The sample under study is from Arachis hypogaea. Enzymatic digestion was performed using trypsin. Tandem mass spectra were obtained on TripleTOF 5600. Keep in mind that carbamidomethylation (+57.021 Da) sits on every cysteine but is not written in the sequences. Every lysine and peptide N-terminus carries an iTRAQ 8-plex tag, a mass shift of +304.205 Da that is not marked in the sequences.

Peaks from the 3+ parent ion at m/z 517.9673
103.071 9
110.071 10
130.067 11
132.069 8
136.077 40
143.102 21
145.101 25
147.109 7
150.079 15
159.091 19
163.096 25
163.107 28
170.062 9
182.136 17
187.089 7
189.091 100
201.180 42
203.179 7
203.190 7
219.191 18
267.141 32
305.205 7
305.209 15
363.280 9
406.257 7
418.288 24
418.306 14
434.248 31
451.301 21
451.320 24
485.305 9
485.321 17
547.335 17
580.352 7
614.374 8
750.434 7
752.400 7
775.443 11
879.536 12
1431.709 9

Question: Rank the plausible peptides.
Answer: ELIDYYK (prob. 0.99)

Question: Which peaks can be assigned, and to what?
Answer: 451.32 [y1]; 614.37 [y2]; 434.25 [b1]; 547.34 [b2]; 775.44 [b4]; 406.26 [a1]; 136.08 [Y immonium]; 305.21 [tag ion]

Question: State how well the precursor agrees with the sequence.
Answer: Error in ppm: -0.3 (calculated m/z 517.9675).